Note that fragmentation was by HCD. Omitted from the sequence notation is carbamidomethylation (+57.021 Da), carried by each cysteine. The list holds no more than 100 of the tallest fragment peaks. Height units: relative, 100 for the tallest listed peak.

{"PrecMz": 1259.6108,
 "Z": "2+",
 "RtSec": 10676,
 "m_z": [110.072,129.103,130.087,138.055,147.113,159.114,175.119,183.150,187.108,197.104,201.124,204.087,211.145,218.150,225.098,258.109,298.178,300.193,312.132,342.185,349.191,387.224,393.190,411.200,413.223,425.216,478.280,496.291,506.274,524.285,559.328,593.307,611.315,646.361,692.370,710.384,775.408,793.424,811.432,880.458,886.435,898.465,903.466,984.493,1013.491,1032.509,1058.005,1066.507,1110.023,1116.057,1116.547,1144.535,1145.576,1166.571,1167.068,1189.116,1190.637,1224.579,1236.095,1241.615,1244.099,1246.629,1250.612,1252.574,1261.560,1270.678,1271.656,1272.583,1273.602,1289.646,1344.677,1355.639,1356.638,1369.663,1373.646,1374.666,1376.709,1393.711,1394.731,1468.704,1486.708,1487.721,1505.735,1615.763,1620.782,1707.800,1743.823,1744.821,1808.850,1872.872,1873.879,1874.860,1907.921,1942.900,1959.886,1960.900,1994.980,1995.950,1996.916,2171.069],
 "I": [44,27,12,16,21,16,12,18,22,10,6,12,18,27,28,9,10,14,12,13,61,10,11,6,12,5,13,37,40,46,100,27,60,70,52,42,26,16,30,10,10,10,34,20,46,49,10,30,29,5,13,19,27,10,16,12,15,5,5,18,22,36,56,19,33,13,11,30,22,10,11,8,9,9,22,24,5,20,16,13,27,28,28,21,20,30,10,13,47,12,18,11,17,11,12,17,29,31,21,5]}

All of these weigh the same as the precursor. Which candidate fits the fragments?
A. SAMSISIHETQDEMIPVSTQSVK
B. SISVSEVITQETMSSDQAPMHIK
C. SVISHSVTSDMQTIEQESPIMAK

Answer C: SVISHSVTSDMQTIEQESPIMAK.

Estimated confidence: 99%
Identified fragments: y1 147.113; y2 218.150; y3 349.191; y5 559.328; y6 646.361; y7 775.408; y8 903.466; y9 1032.509; y10 1145.576; y11 1246.629; y13 1505.735; y14 1620.782; y15 1707.800; y16 1808.850; y17 1907.921; y19(2+) 1066.507; y20(2+) 1110.023; y21(2+) 1166.571; b2 187.108; b3 300.193; b4 387.224; b5 524.285; b6 611.315; b7 710.384; b8 811.432; b9 898.465; b10 1013.491; b11 1144.535; b12 1272.583; b13 1373.646; b14 1486.708; b15 1615.763; b16 1743.823; b17 1872.872; b18 1959.886; y1-H2O 129.103; y1-NH3 130.087; y2-NH3 201.124; y8-NH3 886.435; y13-H2O 1487.721; y19-NH3(2+) 1058.005; b5-H2O 506.274; b6-H2O 593.307; b7-H2O 692.370; b8-H2O 793.424; b9-H2O 880.458; b13-H2O 1355.639; b14-H2O 1468.704; b18-NH3 1942.900; a2 159.114; a5 496.291; a11 1116.547; precursor-H2O(2+) 1250.612; int PI-CO 183.150; int SH-CO 197.104; int PI 211.145; int SH 225.098; int EQ 258.109; int SPI 298.178; int SHS 312.132; int PIM 342.185; int SHSV 411.200; int PIMA 413.223; int ISHS 425.216; imm H 110.072; y21(2+) isotope 1167.068; b13-H2O isotope 1356.638; b16 isotope 1744.821; b17 isotope 1873.879; b18 isotope 1960.900